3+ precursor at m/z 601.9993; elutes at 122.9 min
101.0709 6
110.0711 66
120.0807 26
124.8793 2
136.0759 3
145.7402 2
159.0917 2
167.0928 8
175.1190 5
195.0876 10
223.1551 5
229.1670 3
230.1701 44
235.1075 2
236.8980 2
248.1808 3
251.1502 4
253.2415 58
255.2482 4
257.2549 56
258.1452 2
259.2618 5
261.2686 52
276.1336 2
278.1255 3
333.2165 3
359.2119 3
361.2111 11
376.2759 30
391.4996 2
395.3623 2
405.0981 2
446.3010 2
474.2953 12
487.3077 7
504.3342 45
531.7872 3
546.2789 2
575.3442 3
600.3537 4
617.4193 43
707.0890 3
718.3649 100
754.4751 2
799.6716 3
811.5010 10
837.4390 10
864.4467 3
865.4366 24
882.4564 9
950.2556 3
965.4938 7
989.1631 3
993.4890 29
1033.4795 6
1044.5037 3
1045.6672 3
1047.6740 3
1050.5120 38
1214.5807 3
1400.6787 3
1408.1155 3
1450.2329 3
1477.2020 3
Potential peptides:
- [TMT6plex]-MLEDFQGHLQK[TMT6plex] (0.99)
Formula: C75[13C]8H132N18[15N]2O22S
Monoisotopic mass: 1802.9755 Da
Cleavages seen: 9 of 10
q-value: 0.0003
Peak identities: 376.2759 y1, 504.3342 y2, 617.4193 y3, 754.4751 y4, 811.5010 y5, 361.2111 b1, 474.2953 b2, 718.3649 b4, 865.4366 b5, 993.4890 b6, 1050.5120 b7, 487.3077 y2-NH3, 1033.4795 b7-NH3, 333.2165 a1, 446.3010 a2, 575.3442 a3, 837.4390 a5, 965.4938 a6, 167.0928 int(GH-CO), 195.0876 int(GH), 223.1551 int(HL-CO), 251.1502 int(HL), 276.1336 int(FQ), 101.0709 immonium Q, 110.0711 immonium H, 120.0807 immonium F, 230.1701 cleaved tag

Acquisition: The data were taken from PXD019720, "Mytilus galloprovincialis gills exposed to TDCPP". The sample originates from Mytilus galloprovincialis. Experimental condition: run type: fraction series; material: gills; mixed conditions: control, solvent control (acetone) and TDCPP 10 µg/L at 7 and 28 days; extract: high pH reversed-phase peptide fraction; fraction: fraction 5. For digestion, trypsin was used. Spectra from LTQ Orbitrap Elite.